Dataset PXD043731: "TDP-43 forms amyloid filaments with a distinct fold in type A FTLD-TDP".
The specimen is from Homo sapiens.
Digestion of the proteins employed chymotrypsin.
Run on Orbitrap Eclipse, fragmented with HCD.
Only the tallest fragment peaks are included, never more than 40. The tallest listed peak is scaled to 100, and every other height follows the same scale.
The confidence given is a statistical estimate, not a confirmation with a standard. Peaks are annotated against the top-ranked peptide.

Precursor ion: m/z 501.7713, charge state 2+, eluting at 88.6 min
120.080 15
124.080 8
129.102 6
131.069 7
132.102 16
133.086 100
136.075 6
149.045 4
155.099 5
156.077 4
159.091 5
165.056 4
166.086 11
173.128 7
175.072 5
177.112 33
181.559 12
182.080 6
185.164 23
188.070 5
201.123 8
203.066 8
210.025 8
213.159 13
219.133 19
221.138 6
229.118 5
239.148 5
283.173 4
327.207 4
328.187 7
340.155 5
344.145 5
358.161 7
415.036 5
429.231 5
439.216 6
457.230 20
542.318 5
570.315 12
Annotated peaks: 132.102 (y1), 219.133 (y2), 213.159 (b2), 457.230 (b4), 570.315 (b5), 201.123 (y2-H2O), 439.216 (b4-H2O), 185.164 (a2), 429.231 (a4), 542.318 (a5), 328.187 (DLV internal), 344.145 (VED internal), 358.161 (EDL internal)
Candidate: LVEDLVDSL
Estimated probability: 0.99
Molecular formula: C44H75N9O17
Matched intensity: 33%
Bonds covered: 5 of 8
Residues the ladder does not order: L1-V2, E3-D4, V6-D7